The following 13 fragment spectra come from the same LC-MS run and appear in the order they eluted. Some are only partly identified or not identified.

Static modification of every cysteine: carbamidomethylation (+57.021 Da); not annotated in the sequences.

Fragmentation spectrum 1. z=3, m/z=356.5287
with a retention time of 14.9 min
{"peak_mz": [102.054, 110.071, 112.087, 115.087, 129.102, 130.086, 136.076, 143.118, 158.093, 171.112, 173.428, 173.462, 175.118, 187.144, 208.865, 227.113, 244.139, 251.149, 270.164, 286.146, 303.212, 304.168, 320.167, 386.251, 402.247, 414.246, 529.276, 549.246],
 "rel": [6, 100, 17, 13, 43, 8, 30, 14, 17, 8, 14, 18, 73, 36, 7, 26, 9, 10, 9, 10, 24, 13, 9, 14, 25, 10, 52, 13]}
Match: SRAVDHVQR, 0.99
Assignments: y1 175.118, y3 402.247, b2 244.139, b3^2 158.093, b4 414.246, b5 529.276, y2-17 286.146, b2-17 227.113, a4 386.251, internal AV-28 143.118, internal AV 171.112, immonium H 110.071, immonium R-17 112.087

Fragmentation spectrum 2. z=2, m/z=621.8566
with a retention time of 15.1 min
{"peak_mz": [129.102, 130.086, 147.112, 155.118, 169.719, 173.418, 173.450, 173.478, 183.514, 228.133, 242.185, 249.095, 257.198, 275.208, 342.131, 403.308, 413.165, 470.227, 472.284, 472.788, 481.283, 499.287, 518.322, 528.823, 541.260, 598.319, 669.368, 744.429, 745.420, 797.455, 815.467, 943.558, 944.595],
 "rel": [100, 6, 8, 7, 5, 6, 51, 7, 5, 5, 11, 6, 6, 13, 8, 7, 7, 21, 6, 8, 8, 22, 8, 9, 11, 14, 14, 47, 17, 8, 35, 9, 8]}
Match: ADIKAPEDKKK, 0.99
Assignments: y1 147.112, y2 275.208, y3 403.308, y4 518.322, y6 744.429, y7 815.467, y8 943.558, y8^2 472.284, y9^2 528.823, b5 499.287, y1-18 129.102, y1-17 130.086, y2-18 257.198, y7-18 797.455, b5-18 481.283, internal PED 342.131, internal APED 413.165, internal PEDK 470.227, internal PEDKK 598.319

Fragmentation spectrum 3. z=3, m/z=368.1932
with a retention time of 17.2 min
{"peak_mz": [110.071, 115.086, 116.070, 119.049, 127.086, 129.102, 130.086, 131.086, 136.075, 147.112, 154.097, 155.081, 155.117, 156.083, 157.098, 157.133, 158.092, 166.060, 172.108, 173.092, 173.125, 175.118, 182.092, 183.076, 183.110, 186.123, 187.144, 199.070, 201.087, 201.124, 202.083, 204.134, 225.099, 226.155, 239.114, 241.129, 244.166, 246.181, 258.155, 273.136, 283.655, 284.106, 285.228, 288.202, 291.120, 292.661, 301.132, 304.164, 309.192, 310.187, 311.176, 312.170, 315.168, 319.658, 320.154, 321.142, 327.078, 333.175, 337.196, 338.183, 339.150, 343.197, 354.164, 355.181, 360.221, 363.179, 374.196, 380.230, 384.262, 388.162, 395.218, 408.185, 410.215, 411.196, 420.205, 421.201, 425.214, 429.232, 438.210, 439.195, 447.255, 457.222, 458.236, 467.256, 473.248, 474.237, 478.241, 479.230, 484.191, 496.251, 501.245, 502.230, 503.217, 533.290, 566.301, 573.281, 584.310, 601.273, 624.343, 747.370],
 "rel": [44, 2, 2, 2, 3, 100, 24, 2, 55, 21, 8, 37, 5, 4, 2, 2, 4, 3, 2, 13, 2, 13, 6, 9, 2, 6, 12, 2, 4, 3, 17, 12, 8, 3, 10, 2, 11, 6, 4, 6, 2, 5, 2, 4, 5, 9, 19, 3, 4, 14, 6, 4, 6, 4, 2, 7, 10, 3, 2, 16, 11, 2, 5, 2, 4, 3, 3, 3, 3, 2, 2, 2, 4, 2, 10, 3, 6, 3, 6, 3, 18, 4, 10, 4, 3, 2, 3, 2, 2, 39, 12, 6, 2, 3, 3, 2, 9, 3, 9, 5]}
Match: QAGVYHSNVK, 0.99
Assignments: y1 147.112, y2 246.181, y3 360.221, y4 447.255, y5 584.310, y5^2 292.661, y6 747.370, y6^2 374.196, y1-18 129.102, y1-17 130.086, y3-17 343.197, y5-18 566.301, y5-18^2 283.655, b2-18 182.092, b2-17 183.076, b3-18 239.114, b4-18 338.183, b5-18 501.245, b5-17 502.230, b6-18^2 319.658, b7-18^2 363.179, a2 172.108, internal YHS 388.162, internal HSNV 438.210, internal GVYH 457.222, immonium H 110.071, immonium Y 136.075

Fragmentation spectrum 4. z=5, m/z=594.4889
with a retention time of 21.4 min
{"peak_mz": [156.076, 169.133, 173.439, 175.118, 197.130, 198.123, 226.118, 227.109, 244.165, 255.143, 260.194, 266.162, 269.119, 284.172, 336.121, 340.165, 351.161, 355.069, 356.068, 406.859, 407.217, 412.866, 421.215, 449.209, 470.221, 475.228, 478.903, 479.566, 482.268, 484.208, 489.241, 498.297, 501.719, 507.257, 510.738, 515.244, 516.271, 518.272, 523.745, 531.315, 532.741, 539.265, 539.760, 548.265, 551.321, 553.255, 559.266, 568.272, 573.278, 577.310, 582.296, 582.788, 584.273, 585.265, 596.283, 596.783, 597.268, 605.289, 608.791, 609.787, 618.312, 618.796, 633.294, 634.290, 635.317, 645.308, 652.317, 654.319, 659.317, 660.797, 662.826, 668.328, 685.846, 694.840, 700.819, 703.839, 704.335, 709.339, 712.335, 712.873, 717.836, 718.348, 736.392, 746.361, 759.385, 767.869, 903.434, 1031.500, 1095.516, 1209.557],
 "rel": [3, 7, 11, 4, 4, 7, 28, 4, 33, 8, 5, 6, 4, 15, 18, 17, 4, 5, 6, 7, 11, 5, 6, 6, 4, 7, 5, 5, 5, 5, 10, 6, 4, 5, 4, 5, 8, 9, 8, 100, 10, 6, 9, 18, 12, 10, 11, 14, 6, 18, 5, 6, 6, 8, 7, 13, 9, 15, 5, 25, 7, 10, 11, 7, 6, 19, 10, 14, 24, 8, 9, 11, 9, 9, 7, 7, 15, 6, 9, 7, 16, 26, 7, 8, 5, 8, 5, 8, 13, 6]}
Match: VPGNFHVSTHSATAQPQNPDM[Oxidation]THTIHK, 0.90
Assignments: y2 284.172, y4 498.297, y9 1095.516, y9^2 548.265, y10 1209.557, y10^2 605.289, y12^2 717.836, y12^3 478.903, y16^2 903.434, b2 197.130, b6 652.317, b13^2 668.328, b14^2 703.839, b15^2 767.869, y2-18 266.162, y9-18^2 539.265, y9-17^2 539.760, y10-18^2 596.283, y10-17^2 596.783, y11-17^2 660.797, y12-64^2 685.846, y12-17^2 709.339, b4-17 351.161, b11-18^2 573.278, b12-18^2 608.791, b13-18^2 659.317, b14-18^2 694.840, a2 169.133

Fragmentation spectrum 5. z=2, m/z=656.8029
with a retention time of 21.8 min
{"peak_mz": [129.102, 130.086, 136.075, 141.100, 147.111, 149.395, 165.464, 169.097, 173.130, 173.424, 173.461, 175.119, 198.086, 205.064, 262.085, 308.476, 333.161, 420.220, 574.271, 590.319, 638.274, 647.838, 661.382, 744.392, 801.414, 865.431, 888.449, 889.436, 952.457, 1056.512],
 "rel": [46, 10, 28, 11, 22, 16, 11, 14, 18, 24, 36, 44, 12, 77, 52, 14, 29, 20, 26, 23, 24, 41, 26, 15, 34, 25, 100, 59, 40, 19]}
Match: M[Oxidation]GGVSGM[Oxidation]AGLGSTR, 0.99
Assignments: y1 175.119, y4 420.220, y6 590.319, y10 952.457, b2 205.064, b3 262.085, y10-64 888.449, b3-64 198.086

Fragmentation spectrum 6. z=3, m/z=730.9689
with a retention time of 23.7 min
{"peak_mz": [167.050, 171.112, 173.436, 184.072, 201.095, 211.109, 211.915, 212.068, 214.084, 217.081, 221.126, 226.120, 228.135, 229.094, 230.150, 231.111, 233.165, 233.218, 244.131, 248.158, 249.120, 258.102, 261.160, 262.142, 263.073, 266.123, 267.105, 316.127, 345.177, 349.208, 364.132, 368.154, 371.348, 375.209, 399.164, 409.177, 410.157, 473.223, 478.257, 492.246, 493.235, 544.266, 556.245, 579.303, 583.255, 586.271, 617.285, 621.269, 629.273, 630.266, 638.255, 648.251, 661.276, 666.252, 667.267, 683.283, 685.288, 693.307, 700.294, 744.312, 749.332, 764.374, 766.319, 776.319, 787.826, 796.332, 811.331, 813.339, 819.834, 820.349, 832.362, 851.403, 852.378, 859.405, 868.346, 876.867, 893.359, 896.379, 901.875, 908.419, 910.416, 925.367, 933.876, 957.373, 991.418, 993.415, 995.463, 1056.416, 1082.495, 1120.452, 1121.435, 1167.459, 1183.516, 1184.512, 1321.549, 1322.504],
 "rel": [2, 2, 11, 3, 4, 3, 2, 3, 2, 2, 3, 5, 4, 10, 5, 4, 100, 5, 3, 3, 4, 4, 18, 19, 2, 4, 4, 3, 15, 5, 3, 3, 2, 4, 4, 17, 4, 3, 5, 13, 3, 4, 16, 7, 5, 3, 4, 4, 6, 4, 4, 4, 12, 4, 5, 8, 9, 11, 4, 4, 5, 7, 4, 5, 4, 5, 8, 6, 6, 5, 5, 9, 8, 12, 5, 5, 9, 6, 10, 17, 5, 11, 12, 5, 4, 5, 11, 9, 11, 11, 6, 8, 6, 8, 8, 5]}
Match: FLNNSTEHQCM[Oxidation]QEFM[Oxidation]DK, 0.90
Assignments: y2 262.142, y3 409.177, y4 556.245, y5 685.288, y6 813.339, b2 261.160, b3 375.209, y2-18 244.131, y3-64 345.177, y4-64 492.246, y7-64 896.379, y8-64 1056.416, y15-17^2 957.373, a2 233.165, internal NNS 316.127, internal TEH 368.154
Another precursor seems to contribute: TKSENGLEFTSSGSANTETTK, charge 3, m/z 730.35; its peaks: b2 230.150, y3 349.208, y5 579.303, y10 995.463, y11 1082.495

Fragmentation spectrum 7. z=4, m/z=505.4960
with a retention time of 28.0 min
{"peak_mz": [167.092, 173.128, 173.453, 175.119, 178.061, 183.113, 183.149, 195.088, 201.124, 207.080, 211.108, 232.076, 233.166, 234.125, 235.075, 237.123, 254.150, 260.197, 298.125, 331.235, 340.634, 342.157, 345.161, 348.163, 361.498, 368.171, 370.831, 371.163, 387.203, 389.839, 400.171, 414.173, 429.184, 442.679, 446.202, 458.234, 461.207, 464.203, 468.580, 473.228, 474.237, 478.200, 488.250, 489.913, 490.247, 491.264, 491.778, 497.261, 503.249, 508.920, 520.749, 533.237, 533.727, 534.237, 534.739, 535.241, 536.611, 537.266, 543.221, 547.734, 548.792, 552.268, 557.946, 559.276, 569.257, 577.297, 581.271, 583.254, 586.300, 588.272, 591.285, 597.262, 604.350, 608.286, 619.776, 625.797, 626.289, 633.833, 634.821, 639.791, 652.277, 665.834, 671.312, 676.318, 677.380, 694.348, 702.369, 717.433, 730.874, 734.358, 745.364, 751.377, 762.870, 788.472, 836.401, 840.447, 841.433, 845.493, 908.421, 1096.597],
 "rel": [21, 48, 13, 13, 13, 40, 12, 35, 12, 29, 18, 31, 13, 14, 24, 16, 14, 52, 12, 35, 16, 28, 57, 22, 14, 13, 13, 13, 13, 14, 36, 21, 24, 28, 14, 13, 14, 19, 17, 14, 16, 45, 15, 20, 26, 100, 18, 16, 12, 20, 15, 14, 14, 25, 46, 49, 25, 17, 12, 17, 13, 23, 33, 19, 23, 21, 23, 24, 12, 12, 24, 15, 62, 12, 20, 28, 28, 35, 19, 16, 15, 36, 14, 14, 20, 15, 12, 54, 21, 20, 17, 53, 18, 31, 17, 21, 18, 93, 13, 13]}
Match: M[Oxidation]SIFGHSM[Oxidation]GGHGALICALK, 0.99
Assignments: y2 260.197, y3 331.235, y4 491.264, y5 604.350, y6 717.433, y7 788.472, y8 845.493, y9^2 491.778, y11 1096.597, y13^2 665.834, y14^2 734.358, y14^3 489.913, y15^2 762.870, y15^3 508.920, y16^2 836.401, y16^3 557.946, b2 235.075, b3 348.163, b6^2 345.161, y4-17 474.237, y13-64^2 633.833, y14-64^2 702.369, y15-64^2 730.874, b5-64 488.250, b5-18 534.237, a2 207.080, internal FGH 342.157, y14^3+i 490.247

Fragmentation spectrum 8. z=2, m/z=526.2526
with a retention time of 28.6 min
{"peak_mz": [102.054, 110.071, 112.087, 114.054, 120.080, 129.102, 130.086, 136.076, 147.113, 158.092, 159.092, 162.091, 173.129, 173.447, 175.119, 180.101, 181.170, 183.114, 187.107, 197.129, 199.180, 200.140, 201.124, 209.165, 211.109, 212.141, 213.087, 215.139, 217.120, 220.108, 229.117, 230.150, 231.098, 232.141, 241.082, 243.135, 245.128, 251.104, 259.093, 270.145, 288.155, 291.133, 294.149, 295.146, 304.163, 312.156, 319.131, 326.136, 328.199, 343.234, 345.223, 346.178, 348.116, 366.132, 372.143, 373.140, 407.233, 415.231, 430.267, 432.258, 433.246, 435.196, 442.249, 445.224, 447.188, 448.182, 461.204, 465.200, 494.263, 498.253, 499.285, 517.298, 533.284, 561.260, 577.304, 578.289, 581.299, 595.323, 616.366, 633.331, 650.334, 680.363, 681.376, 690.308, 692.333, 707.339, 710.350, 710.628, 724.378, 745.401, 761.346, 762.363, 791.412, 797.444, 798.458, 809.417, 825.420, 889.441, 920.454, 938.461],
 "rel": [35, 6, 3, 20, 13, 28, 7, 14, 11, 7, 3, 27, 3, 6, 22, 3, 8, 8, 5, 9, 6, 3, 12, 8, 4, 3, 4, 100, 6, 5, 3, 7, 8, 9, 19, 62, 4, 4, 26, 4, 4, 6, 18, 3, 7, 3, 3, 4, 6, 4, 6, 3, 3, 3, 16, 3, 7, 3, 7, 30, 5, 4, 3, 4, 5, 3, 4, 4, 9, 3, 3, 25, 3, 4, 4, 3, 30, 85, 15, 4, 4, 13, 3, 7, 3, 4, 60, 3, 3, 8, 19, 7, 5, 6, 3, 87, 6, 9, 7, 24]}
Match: [Acetyl]-AEEVSSLM[Oxidation]K, 0.99
Assignments: y1 147.113, y2 294.149, y3 407.233, y4 494.263, y5 581.299, y6 680.363, y7 809.417, y8 938.461, b1 114.054, b3 372.143, y1-18 129.102, y1-17 130.086, y2-64 230.150, y3-64 343.234, y4-64 430.267, y5-64 517.298, y6-64 616.366, y7-18 791.412, y8-18 920.454, internal SSL-18 270.145, internal SSL 288.155, immonium E 102.054
Another precursor seems to contribute: LEVDYSIGR, charge 2, m/z 526.27; its peaks: y1 175.119, y2 232.141, b2 243.135, y3 345.223, y4 432.258, y5 595.323, y6 710.350

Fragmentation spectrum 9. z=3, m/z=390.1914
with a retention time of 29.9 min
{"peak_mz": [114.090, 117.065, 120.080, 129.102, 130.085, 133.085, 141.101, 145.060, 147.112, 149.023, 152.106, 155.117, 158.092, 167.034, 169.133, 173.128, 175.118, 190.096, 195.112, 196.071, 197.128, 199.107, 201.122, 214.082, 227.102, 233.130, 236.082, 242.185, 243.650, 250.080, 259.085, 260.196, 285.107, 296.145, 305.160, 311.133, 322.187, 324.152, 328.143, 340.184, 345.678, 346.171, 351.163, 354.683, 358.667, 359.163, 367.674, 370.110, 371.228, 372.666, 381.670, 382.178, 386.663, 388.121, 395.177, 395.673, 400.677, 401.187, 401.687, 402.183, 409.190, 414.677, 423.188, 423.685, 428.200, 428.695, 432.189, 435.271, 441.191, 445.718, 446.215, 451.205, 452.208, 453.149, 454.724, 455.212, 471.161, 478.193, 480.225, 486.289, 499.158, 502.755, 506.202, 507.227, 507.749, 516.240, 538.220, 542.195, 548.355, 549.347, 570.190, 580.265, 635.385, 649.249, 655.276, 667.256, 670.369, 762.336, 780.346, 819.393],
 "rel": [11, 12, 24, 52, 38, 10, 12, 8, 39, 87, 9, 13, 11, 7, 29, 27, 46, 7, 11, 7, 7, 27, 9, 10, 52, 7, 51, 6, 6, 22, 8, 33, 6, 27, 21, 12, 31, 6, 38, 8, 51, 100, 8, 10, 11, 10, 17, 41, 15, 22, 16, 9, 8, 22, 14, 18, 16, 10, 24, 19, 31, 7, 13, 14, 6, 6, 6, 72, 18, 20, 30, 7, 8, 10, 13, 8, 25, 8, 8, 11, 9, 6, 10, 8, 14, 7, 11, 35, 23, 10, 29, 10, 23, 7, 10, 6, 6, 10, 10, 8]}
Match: LSEMDSVLM[Oxidation]K, 0.40; else LSEM[Oxidation]DSVLMK, 0.10
The fragments leave the site open.
Assignments (top candidate): y1 147.112, y6^2 354.683, b2 201.122, b7 762.336, y1-18 129.102, y1-17 130.085, y6-18^2 345.678, y6-17^2 346.171, a2 173.128

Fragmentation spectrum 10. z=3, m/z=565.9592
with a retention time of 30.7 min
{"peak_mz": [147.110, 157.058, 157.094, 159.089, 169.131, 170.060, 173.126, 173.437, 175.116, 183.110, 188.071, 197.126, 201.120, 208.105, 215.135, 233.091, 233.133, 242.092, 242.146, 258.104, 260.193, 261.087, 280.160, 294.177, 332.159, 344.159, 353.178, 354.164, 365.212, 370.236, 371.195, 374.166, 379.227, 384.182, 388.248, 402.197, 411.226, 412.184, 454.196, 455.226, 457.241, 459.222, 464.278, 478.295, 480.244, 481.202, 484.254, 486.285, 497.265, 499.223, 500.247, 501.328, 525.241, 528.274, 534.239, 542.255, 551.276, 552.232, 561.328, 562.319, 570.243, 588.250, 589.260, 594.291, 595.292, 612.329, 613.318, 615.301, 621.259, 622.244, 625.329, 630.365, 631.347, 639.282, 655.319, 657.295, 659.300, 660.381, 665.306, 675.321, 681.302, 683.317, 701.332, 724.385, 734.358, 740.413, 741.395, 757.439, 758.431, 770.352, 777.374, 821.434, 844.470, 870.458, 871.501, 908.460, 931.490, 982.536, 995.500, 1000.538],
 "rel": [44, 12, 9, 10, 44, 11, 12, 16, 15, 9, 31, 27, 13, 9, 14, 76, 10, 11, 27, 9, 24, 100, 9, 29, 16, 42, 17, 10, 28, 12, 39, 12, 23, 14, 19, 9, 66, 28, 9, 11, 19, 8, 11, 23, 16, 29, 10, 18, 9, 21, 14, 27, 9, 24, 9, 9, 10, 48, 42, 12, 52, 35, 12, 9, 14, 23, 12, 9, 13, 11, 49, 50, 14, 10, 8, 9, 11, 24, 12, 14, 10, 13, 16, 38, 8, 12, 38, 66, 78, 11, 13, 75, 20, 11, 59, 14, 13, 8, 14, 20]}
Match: EGKDASLSSPVM[Oxidation]LAFK, 0.90
Assignments: y1 147.110, y2 294.177, y3 365.212, y3^2 183.110, y4 478.295, y5 625.329, y7^2 411.226, y9 995.500, b6 588.250, b7 701.332, y5-64 561.328, y7-64^2 379.227, b6-18 570.243, b8-18 770.352
Another precursor seems to contribute: MELQEIQLK, charge 2, m/z 566.31; its peaks: y2 260.193, b2 261.087, b3 374.166, y3 388.248, y4 501.328, y6 758.431

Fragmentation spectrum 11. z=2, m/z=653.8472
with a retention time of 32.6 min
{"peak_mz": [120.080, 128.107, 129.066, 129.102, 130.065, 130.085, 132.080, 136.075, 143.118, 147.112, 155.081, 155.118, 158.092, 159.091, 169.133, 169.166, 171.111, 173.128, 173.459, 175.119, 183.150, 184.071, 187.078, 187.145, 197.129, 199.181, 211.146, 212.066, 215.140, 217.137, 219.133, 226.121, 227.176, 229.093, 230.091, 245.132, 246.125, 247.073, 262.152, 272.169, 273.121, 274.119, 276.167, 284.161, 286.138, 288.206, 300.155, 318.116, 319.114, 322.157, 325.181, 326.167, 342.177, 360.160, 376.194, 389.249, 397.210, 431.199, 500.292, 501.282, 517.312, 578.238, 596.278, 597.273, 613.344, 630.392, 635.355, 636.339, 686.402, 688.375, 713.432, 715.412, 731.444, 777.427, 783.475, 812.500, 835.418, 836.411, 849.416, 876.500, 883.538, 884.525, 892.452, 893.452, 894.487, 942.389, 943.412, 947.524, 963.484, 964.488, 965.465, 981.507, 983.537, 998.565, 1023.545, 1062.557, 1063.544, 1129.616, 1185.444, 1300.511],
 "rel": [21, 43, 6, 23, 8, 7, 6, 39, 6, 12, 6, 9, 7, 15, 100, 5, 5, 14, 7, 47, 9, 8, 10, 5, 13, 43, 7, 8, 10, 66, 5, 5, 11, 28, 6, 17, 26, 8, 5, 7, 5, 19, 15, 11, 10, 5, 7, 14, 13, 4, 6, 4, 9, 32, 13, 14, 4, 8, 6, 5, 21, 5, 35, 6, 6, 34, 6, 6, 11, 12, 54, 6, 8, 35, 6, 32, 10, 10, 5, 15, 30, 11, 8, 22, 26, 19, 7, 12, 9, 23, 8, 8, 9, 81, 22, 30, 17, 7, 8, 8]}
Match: LMDAVM[Oxidation]LQLTR, 0.99
Assignments: y1 175.119, y2 276.167, y3 389.249, y4 517.312, y5 630.392, y6 777.427, y7 876.500, y8 947.524, y9 1062.557, b2 245.132, b3 360.160, b4 431.199, y1-17 158.092, y4-17 500.292, y6-64 713.432, y7-64 812.500, y8-64 883.538, y9-64 998.565, a2 217.137, internal DAV 286.138

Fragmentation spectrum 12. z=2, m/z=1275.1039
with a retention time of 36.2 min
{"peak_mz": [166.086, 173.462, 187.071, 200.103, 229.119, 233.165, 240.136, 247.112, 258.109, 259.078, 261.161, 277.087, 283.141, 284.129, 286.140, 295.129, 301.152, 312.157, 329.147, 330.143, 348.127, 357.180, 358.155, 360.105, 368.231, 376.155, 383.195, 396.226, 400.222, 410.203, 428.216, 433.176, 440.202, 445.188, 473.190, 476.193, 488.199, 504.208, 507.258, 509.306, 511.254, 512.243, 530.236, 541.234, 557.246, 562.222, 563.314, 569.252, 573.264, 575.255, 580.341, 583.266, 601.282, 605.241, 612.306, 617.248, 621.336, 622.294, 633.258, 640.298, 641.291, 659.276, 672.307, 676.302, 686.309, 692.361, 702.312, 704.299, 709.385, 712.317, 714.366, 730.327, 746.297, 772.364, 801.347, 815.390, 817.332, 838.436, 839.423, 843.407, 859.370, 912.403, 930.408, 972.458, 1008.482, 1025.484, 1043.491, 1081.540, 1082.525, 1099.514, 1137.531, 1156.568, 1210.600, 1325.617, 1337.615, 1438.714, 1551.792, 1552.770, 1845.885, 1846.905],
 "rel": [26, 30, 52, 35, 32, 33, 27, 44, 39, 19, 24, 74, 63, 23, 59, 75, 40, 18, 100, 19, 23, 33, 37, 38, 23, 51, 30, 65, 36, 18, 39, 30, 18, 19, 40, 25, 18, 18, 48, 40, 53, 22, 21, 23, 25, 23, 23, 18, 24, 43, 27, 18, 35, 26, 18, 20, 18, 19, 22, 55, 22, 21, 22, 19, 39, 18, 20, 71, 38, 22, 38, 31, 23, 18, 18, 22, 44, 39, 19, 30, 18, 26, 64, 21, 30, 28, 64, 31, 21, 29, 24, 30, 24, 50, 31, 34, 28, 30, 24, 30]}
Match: AAGEVM[Oxidation]EPANLLAEEKDEDLLFE, 0.99
Assignments: y2 295.129, y8 1008.482, y9 1137.531, y11 1337.615, y14^2 839.423, y16 1845.885, b3 200.103, b4 329.147, b5 428.216, b6 575.255, b7 704.299, b8 801.347, b11 1099.514, b5-18 410.203, b6-64 511.254, b6-18 557.246, b7-64 640.298, a4 301.152, a5 400.222, a7 676.302

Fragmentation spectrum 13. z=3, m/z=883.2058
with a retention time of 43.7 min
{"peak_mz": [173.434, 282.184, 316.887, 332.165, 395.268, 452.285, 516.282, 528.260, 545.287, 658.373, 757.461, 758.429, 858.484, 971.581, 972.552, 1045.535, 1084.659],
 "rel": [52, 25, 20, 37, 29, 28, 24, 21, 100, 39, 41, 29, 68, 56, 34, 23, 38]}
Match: ALM[Oxidation]IAASVLGLPAILLLLTVLPCIR, 0.90
Assignments: y4 545.287, y5 658.373, y7 858.484, y8 971.581, y9 1084.659, b3 332.165, b5 516.282, y4-17 528.260, b5-64 452.285, internal LPA 282.184, internal LPAI 395.268

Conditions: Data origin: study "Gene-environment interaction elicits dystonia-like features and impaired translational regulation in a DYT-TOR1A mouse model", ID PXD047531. The sample is from Mus musculus. Tissue lysed in RIPA buffer, acetone precipitated, reduced and alkylated, separated by SDS-PAGE, each lane cut into 15 slices and digested in-gel with trypsin; nanoLC-MS/MS on Orbitrap Fusion, 30 min C18 gradient, HCD, data-dependent label-free acquisition. The sample: material: cerebral cortex; treatment: naive (no nerve injury); fraction: 5. Digest: trypsin. Acquisition: HCD on Orbitrap Fusion.